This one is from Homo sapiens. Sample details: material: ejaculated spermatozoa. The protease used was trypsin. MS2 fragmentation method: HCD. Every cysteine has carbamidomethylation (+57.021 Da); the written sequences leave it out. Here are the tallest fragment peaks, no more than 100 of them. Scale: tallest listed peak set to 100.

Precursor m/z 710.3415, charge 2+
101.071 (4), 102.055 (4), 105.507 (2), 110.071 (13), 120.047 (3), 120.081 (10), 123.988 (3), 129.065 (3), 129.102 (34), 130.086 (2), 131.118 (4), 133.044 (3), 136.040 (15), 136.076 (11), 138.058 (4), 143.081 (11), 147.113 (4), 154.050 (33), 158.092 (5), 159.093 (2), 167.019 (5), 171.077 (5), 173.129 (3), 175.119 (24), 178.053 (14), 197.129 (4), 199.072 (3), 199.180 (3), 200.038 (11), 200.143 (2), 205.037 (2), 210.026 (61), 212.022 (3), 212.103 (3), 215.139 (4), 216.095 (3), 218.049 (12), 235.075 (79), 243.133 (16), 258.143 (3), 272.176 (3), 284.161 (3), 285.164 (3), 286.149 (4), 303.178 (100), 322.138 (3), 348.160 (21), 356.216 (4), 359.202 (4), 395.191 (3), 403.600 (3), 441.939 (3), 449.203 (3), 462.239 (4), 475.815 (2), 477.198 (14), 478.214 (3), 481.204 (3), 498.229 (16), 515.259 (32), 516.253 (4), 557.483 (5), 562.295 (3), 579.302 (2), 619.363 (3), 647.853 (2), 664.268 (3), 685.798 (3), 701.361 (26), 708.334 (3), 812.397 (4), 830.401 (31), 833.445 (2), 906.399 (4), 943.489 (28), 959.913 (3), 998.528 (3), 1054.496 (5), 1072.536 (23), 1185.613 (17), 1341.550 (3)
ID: SM[Oxidation]IEIESVPDQR (99%)
Modified residues: oxidation on M2
Theoretical neutral mass: 1418.6711 Da
Precursor mass error: -1.9 ppm
Explained intensity: 56%
Species: Homo sapiens
Assignments: y2 (303.178) | b2 (235.075) | y4 (515.259) | y7 (830.401) | y8 (943.489) | y6 (701.361) | y1 (175.119) | y9 (1072.536) | b3 (348.160) | y10 (1185.613) | IE internal (243.133) | y4-17 (498.229) | b4 (477.198) | y1-17 (158.092) | b2-64 (171.077) | y2-17 (286.149) | VP internal (197.129) | imm(E) (102.055) | y7-18 (812.397) | imm(Q) (101.071) | IEI internal (356.216) | IE-28 internal (215.139) | b3-64 (284.161)